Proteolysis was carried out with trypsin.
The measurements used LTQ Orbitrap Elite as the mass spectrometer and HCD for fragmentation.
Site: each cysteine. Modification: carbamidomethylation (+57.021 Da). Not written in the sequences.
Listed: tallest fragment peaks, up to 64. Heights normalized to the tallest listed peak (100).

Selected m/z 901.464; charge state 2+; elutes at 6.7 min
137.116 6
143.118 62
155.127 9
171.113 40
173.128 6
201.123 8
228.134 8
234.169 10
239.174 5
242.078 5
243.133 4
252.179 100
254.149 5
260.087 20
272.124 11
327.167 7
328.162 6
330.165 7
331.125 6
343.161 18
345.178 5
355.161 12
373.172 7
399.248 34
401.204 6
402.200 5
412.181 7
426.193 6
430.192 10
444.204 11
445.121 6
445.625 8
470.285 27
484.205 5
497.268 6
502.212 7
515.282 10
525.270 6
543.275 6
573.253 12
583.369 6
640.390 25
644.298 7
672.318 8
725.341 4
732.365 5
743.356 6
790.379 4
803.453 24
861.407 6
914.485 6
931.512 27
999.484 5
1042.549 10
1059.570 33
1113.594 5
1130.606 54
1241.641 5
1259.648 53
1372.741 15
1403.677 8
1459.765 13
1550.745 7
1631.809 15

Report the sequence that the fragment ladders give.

For the precursor at m/z 901.464 in charge state 2+, the neutral mass is 1800.913 Da.

y series, read from the C-terminus, beginning at water plus a proton (19.018):
y1 155.127: +136.109 = K(+8.01)
y2 252.179: +97.052 = P
y3 399.248: +147.069 = F
y4 470.285: +71.037 = A
y5 583.369: +113.084 = L/I
y6 640.390: +57.021 = G
y7 803.453: +163.063 = Y
y8 931.512: +128.059 = Q
y9 1059.570: +128.058 = Q
y10 1130.606: +71.036 = A
y11 1259.648: +129.042 = E
y12 1372.741: +113.093 = L/I
y13 1459.765: +87.024 = S
y15 1631.809: +172.044 = a gap that may be D + G (this step gives no order)
Last y -> MH+ (whole peptide): 170.11 = a gap that may be A + V, or G + L/I (this step gives no order)

The b ladder begins at 1.007 (a proton) and is read from the N-terminus:
b2 171.113: +170.106 = a gap that may be A + V, or G + L/I (this step gives no order)
b3 228.134: +57.021 = G
b4 343.161: +115.027 = D
b5 430.192: +87.031 = S
b6 543.275: +113.083 = L/I
b7 672.318: +129.043 = E
b8 743.356: +71.038 = A
b? 1403.677: +660.321 = a gap that this step does not resolve
b? 1550.745: +147.068 = F
(MH+ - H2O) less the final b ion: 233.17 = a gap that this step does not resolve

What the steps support is <gap 170.106>GDSLEAQQYGLAFPK[Label:13C(6)15N(2)]; they leave the rest open. I and L are not distinguished.

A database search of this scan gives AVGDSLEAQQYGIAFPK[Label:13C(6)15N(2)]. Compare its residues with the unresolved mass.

- AV: calculated 170.106, observed 170.106
The whole peptide comes to 1800.914 Da, against 1800.913 measured.

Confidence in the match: 0.99
Identified fragments: 155.127 y1, 252.179 y2, 399.248 y3, 470.285 y4, 583.369 y5, 640.390 y6, 803.453 y7, 931.512 y8, 1059.570 y9, 1130.606 y10, 1259.648 y11, 1372.741 y12, 1459.765 y13, 1631.809 y15, 171.113 b2, 228.134 b3, 343.161 b4, 430.192 b5, 543.275 b6, 672.318 b7, 743.356 b8, 1403.677 b14, 1550.745 b15, 137.116 y1-18, 234.169 y2-18, 914.485 y8-17, 1042.549 y9-17, 1241.641 y11-18, 412.181 b5-18, 525.270 b6-18, 725.341 b8-18, 143.118 a2, 402.200 a5, 515.282 a6, 173.128 int(SL-28), 201.123 int(SL), 242.078 int(GDS-18), 243.133 int(LE), 260.087 int(GDS), 272.124 int(VGD), 328.162 int(AQQ), 330.165 int(SLE), 373.172 int(GDSL), 401.204 int(SLEA)